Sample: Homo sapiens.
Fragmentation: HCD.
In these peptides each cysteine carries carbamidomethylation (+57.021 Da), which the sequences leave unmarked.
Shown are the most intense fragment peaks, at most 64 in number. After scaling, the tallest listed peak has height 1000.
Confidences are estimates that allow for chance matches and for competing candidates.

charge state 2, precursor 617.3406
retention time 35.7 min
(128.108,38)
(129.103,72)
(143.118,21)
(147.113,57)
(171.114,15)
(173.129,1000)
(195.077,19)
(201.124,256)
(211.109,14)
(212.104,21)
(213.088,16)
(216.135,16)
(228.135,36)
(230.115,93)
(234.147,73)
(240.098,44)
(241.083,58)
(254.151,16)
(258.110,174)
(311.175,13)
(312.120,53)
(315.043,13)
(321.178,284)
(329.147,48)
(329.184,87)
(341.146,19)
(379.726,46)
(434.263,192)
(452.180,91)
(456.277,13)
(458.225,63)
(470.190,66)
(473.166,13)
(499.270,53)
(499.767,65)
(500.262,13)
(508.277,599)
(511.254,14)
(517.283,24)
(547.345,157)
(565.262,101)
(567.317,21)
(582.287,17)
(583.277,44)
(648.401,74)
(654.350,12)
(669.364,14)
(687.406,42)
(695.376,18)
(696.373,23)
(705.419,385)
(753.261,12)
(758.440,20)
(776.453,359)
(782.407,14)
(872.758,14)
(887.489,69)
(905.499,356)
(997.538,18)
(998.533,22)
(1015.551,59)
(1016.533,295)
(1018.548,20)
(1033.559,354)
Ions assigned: 147.113 = y1 | 234.147 = y2 | 321.178 = y3 | 434.263 = y4 | 547.345 = y5 | 648.401 = y6 | 705.419 = y7 | 776.453 = y8 | 905.499 = y9 | 1033.559 = y10 | 517.283 = y10²⁺ | 201.124 = b2 | 329.184 = b3 | 458.225 = b4 | 129.103 = y1-H2O | 216.135 = y2-H2O | 687.406 = y7-H2O | 758.440 = y8-H2O | 379.726 = y8-H2O²⁺ | 887.489 = y9-H2O | 1015.551 = y10-H2O | 1016.533 = y10-NH3 | 508.277 = y10-H2O²⁺ | 311.175 = b3-H2O | 511.254 = b5-H2O | 782.407 = b8-H2O | 173.129 = a2 | 212.104 = int. AGT-H2O | 228.135 = int. VQ | 230.115 = int. AGT | 240.098 = int. QE-H2O | 258.110 = int. QE | 329.147 = int. QEA
Possible identities:
1. TVQEAGTLLSSK (confidence 99%)
Formula: C52H92N14O20
Mass error: +4.4 ppm
Explained intensity: 85%
Backbone bonds with an ion: 10 of 11
Protein: Ankyrin repeat and MYND domain-containing protein 2 (ANKMY2, Q8IV38)
Residues: 24-35
Protein's organism: Homo sapiens
Neutral mass: 1232.667 Da
Order not fixed by the main ion series: T1-V2